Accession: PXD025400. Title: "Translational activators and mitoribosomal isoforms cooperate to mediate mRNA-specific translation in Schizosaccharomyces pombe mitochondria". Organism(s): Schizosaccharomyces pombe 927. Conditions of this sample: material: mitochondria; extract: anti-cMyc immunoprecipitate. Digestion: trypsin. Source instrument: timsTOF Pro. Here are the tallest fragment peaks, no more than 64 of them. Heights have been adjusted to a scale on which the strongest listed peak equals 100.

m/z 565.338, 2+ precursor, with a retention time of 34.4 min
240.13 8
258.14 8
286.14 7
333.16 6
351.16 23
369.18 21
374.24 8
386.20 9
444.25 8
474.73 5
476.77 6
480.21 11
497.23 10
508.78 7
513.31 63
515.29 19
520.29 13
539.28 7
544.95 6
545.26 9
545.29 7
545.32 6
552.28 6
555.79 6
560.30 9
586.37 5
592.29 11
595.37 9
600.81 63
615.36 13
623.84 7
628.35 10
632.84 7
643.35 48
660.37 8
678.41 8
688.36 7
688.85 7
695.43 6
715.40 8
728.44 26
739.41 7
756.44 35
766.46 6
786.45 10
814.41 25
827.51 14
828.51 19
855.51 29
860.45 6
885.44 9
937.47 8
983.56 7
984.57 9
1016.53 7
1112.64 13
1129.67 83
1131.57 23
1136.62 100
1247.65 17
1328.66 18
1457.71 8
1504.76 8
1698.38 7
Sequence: RSTVAQLVQK - 99%
Calculated mass: 1128.6615 Da
Explained intensity: 30%
Backbone bonds with an ion: 6 of 9
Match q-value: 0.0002
Measured neutral mass: 1128.661 Da
Stretches of unproven order: R1-V4
Fragment matches: 374.24 y3; 444.25 b4; 515.29 b5; 643.35 b6; 756.44 b7; 855.51 b8; 983.56 b9; 258.14 y2-17; 739.41 b7-17; 615.36 a6; 728.44 a7; 827.51 a8; 1129.67 p